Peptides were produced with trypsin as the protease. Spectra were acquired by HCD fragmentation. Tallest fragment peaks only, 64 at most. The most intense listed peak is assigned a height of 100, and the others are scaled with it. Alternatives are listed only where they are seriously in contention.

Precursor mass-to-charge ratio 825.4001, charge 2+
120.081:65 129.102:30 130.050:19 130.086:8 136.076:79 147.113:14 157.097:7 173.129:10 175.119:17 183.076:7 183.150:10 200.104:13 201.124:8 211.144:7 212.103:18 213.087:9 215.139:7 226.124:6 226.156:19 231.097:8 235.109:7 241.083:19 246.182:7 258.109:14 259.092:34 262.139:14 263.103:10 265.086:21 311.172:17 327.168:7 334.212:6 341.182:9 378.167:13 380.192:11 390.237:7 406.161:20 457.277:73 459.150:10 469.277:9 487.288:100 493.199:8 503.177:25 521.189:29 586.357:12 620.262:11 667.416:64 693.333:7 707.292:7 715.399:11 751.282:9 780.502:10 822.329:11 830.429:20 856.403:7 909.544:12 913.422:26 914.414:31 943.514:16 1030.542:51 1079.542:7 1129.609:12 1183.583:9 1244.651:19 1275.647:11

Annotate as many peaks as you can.
F immonium 120.08
y1-H2O 129.10
b1 130.05
y1-NH3 130.09
y1 147.11
int. SL-CO 173.13
int. SL 201.12
int. PK 226.16
a2 231.10
int. FD-CO 235.11
b2-H2O 241.08
b2 259.09
y2 262.14
int. FD 263.10
int. PKD 341.18
a3 378.17
y3 390.24
b3 406.16
y4-H2O 469.28
y4 487.29
b4-H2O 503.18
b4 521.19
y5 586.36
b5 620.26
b6 707.29
y6 715.40
y7 830.43
y8 943.51
y9 1030.54
y10 1129.61
y11 1244.65

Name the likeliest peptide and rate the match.
1. [Formyl]-TEFDVSLDEVPKDK, probability 85%
2. another sequence or form, probability 15%